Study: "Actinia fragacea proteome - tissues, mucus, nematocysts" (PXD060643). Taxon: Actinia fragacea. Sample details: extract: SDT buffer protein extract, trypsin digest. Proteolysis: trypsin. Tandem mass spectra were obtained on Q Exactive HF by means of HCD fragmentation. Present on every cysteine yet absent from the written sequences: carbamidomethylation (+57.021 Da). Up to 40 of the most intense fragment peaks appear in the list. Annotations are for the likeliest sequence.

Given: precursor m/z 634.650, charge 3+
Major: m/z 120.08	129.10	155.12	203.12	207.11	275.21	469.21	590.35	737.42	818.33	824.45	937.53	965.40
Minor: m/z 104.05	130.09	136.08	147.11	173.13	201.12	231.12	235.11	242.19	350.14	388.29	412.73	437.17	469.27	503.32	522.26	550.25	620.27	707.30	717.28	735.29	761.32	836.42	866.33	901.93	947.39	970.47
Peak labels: 147.11 y1 | 275.21 y2 | 388.29 y3 | 503.32 y4 | 590.35 y5 | 737.42 y6 | 824.45 y7 | 412.73 y7 2+ | 937.53 y8 | 469.27 y8 2+ | 836.42 y15 2+ | 901.93 y16 2+ | 231.12 b2 | 761.32 b7 | 818.33 b8 | 965.40 b9 | 129.10 y1-H2O | 130.09 y1-NH3 | 947.39 b9-H2O | 203.12 a2 | 173.13 internal IS-CO | 201.12 internal IS | 207.11 internal SF-CO | 235.11 internal SF | 242.19 internal LK | 350.14 internal FSD | 437.17 internal SFSD | 104.05 M immonium | 120.08 F immonium
Peptide call: VMDKDGDGFISFSDLKK
Confidence: 99%
Calculated monoisotopic mass: 1900.9241 Da
Matched intensity: 85%
Protein match: Calmodulin-like isoform X1 (LOC116309065, A0A6P8J5S5)
Residues: 127-143
Precursor neutral mass: 1900.928 Da